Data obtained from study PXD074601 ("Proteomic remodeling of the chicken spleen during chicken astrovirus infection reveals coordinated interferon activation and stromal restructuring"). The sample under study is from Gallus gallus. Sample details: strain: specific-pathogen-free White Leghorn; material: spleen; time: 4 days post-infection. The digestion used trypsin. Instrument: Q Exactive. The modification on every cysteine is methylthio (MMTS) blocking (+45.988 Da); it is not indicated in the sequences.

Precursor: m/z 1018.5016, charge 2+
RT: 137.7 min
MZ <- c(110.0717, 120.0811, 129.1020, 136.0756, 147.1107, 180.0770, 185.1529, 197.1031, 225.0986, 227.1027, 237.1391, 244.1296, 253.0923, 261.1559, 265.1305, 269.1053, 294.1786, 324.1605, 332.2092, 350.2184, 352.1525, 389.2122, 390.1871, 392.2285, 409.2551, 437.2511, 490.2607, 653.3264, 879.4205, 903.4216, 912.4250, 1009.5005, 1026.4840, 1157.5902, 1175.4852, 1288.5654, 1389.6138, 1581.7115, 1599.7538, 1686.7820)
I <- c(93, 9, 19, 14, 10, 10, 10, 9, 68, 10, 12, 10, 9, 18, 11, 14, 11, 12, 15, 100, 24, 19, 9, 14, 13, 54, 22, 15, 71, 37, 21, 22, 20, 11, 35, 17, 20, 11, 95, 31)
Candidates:
1. IVHSPLTICFPEYTGANK, high, 99%
Modifications: only the fixed ones
Error: -1.0 ppm
Intensity explained: 86%
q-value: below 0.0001
Measured neutral mass: 2034.989 Da
Residues the ladder does not order: I1-V2, P5-L6, P11-E12, G15-A16
Fragment ions:
* 110.0717 = immonium H
* 120.0811 = immonium F
* 129.1020 = y1-H2O
* 136.0756 = immonium Y
* 147.1107 = y1
* 197.1031 = int HS-CO
* 225.0986 = int HS
* 227.1027 = int PE
* 244.1296 = y2-NH3
* 261.1559 = y2
* 332.2092 = b3-H2O
* 350.2184 = b3
* 389.2122 = y4
* 409.2551 = a4
* 437.2511 = b4
* 490.2607 = y5
* 653.3264 = y6
* 879.4205 = y8
* 903.4216 = y16-H2O(2+)
* 912.4250 = y16(2+)
* 1009.5005 = precursor-H2O(2+)
* 1026.4840 = y9
* 1157.5902 = b10
* 1175.4852 = y10
* 1288.5654 = y11
* 1389.6138 = y12
* 1599.7538 = y14
* 1686.7820 = y15